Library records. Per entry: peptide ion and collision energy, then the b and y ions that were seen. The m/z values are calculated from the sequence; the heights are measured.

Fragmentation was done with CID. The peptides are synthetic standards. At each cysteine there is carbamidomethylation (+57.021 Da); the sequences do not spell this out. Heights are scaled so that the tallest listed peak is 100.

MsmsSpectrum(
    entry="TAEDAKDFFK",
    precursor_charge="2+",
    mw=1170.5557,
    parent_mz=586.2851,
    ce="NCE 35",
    mz=np.array([173.092, 294.181, 302.135, 378.208, 417.162, 435.721, 441.250, 488.199, 500.243, 513.232, 535.761, 556.277, 616.294, 684.372, 731.321, 755.409, 870.436, 878.389, 999.478, 1025.457, 1070.515]),
    relInt=np.array([9, 12, 7, 8, 13, 7, 68, 7, 100, 1, 44, 26, 6, 25, 55, 45, 64, 14, 71, 29, 2]),
    annotation=["b2", "y2", "b3", "y6²⁺", "b4", "y7²⁺", "y3", "b5", "y8²⁺", "b9²⁺", "y9²⁺", "y4", "b6", "y5", "b7", "y6", "y7", "b8", "y8", "b9", "y9"]
)

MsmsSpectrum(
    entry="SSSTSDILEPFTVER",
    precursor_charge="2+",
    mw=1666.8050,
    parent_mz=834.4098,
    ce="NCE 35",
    mz=np.array([304.162, 403.230, 504.278, 565.210, 651.346, 678.294, 703.862, 748.399, 791.378, 877.441, 920.421, 990.525, 1103.609, 1164.542, 1218.636, 1265.590, 1305.668, 1364.658, 1493.748]),
    relInt=np.array([2, 3, 5, 4, 2, 12, 1, 100, 16, 59, 28, 55, 9, 2, 7, 2, 4, 2, 2]),
    annotation=["y2", "y3", "y4", "b6", "y5", "b7", "y12²⁺", "y6", "b8", "y7", "b9", "y8", "y9", "b11", "y10", "b12", "y11", "b13", "y13"]
)

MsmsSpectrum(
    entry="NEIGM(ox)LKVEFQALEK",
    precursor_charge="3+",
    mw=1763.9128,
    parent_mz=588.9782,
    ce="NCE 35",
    mz=np.array([244.093, 357.177, 451.244, 460.277, 482.261, 515.766, 546.308, 561.234, 602.850, 674.318, 676.368, 704.879, 735.404, 745.390, 761.421, 802.413, 825.942, 864.446, 963.515]),
    relInt=np.array([9, 8, 1, 2, 2, 2, 3, 4, 3, 1, 2, 53, 5, 3, 100, 2, 3, 3, 3]),
    annotation=["b2", "b3", "b8²⁺", "y4", "y8²⁺", "b9²⁺", "y9²⁺", "b5", "y10²⁺", "b6", "y11²⁺", "y12²⁺", "y6", "b13²⁺", "y13²⁺", "b7", "y14²⁺", "y7", "y8"]
)

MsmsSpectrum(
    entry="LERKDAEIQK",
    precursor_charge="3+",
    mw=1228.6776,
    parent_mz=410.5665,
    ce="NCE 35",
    mz=np.array([147.113, 194.631, 243.134, 259.153, 264.169, 275.171, 294.671, 321.682, 352.185, 357.201, 388.255, 399.235, 416.232, 421.722, 478.264, 494.283, 517.298, 527.330, 542.293, 558.804, 588.335, 642.357, 703.362, 713.394, 842.437, 955.521]),
    relInt=np.array([20, 2, 16, 2, 13, 5, 1, 100, 5, 33, 34, 82, 5, 15, 49, 71, 16, 13, 38, 75, 38, 5, 11, 8, 6, 5]),
    annotation=["y1", "y3²⁺", "b2", "y4²⁺", "b4²⁺", "y2", "y5²⁺", "b5²⁺", "y6²⁺", "b6²⁺", "y3", "b3", "y7²⁺", "b7²⁺", "b8²⁺", "y8²⁺", "y4", "b4", "b9²⁺", "y9²⁺", "y5", "b5", "y6", "b6", "b7", "b8"]
)

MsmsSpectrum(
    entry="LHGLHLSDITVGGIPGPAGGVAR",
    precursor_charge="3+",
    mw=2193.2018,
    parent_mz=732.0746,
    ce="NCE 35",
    mz=np.array([391.219, 593.833, 622.343, 627.357, 650.854, 684.379, 707.396, 755.922, 781.432, 784.433, 951.537, 1008.559, 1413.785]),
    relInt=np.array([14, 3, 4, 2, 11, 3, 100, 3, 50, 3, 2, 2, 5]),
    annotation=["y9²⁺", "b11²⁺", "b12²⁺", "y7", "b13²⁺", "y8", "b14²⁺", "b15²⁺", "y9", "b16²⁺", "y11", "y12", "b14"]
)

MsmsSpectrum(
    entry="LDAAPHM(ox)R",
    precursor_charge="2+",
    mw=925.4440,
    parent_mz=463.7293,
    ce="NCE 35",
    mz=np.array([175.119, 229.118, 278.637, 300.155, 303.156, 314.155, 322.154, 349.674, 371.193, 376.673, 407.187, 468.245, 556.266, 605.304, 627.303, 698.340, 752.340, 813.367]),
    relInt=np.array([7, 15, 19, 33, 3, 6, 2, 54, 28, 3, 14, 1, 100, 2, 18, 12, 3, 2]),
    annotation=["y1", "b2", "y4²⁺", "b3", "b6²⁺", "y5²⁺", "y2", "y6²⁺", "b4", "b7²⁺", "y7²⁺", "b5", "y4", "b6", "y5", "y6", "b7", "y7"]
)

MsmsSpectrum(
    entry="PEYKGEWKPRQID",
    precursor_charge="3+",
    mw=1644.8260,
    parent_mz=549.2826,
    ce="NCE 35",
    mz=np.array([227.103, 247.129, 314.674, 352.666, 375.187, 378.722, 390.166, 445.706, 471.761, 509.753, 518.261, 531.289, 564.793, 575.282, 628.341, 628.841, 636.330, 700.359, 704.325, 710.373, 756.436, 756.902, 774.894, 890.404, 942.516, 1018.499, 1128.580]),
    relInt=np.array([12, 2, 16, 2, 2, 5, 6, 5, 52, 58, 15, 63, 10, 4, 87, 31, 7, 8, 29, 100, 17, 10, 32, 9, 3, 1, 1]),
    annotation=["b2", "y2", "y5²⁺", "b6²⁺", "y3", "y6²⁺", "b3", "b7²⁺", "y7²⁺", "b8²⁺", "b4", "y4", "y9²⁺", "b5", "y5", "y10²⁺", "b10²⁺", "b11²⁺", "b6", "y11²⁺", "y6", "b12²⁺", "y12²⁺", "b7", "y7", "b8", "y9"]
)

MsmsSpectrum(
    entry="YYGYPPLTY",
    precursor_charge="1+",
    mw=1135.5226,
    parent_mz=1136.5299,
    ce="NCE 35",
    mz=np.array([493.266, 590.318, 644.271, 753.382, 810.403, 854.408, 955.456, 973.467]),
    relInt=np.array([3, 100, 4, 7, 8, 31, 48, 1]),
    annotation=["y4", "y5", "b5", "y6", "y7", "b7", "b8", "y8"]
)

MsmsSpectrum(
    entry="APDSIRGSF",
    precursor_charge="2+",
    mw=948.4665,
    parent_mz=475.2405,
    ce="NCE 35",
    mz=np.array([166.086, 169.097, 253.118, 284.124, 310.140, 320.674, 371.156, 391.196, 392.701, 439.722, 466.241, 579.325, 640.341, 666.357, 781.384, 784.395, 878.437]),
    relInt=np.array([9, 6, 4, 7, 6, 1, 4, 3, 9, 100, 50, 9, 5, 16, 35, 7, 2]),
    annotation=["y1", "b2", "y2", "b3", "y3", "b6²⁺", "b4", "y7²⁺", "b8²⁺", "y8²⁺", "y4", "y5", "b6", "y6", "y7", "b8", "y8"]
)